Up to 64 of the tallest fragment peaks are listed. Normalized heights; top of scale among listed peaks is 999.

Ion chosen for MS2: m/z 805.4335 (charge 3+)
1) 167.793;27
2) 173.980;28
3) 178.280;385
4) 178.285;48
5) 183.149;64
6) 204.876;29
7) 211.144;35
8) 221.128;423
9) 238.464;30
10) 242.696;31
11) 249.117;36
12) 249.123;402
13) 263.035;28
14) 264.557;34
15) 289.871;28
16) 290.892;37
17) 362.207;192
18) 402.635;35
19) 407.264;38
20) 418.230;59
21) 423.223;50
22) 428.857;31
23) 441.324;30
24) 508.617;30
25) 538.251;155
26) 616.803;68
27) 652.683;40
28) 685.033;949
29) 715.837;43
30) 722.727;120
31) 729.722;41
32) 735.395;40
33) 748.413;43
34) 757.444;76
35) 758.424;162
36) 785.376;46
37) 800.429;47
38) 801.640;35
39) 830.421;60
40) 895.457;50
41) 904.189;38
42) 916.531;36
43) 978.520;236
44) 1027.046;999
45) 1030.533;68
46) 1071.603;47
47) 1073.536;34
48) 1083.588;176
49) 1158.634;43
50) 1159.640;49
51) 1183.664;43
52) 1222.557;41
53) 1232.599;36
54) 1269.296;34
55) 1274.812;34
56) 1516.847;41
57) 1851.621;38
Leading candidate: TFLPPLDDPFLKADELIAEAAK
Certainty: very likely
Molecular formula: C113H176N24O34
Calculated monoisotopic mass: 2413.2781 Da
Bonds covered: 7 of 21
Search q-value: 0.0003
Protein's organism: Bacillus subtilis
Observed mass: 2413.279 Da
Annotation: y4 at 418.230 | y10 at 1030.533 | y11 at 1158.634 | y14++ at 758.424 | y18++ at 978.520 | y19++ at 1027.046 | y19+++ at 685.033 | y20++ at 1083.588 | y20+++ at 722.727 | b2 at 249.123 | b3 at 362.207 | a2 at 221.128 | int(LP-CO) at 183.149 | int(LP) at 211.144 | int(PPLD) at 423.223 | int(PPLDD) at 538.251 | y11 iso1 at 1159.640

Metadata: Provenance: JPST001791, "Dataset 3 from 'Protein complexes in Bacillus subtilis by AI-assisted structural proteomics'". Sample source (organism): Bacillus subtilis subsp. subtilis str. 168. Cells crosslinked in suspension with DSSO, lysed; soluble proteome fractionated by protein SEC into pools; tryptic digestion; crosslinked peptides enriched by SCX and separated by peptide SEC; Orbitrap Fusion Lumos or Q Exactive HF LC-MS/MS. Conditions of this sample: strain: 168; material: cells, soluble proteome; treatment: in-cell crosslinking with DSSO; extract: crosslinked peptides enriched by cation exchange and size exclusion chromatography. enzyme=trypsin. Which instrument? Orbitrap Fusion Lumos.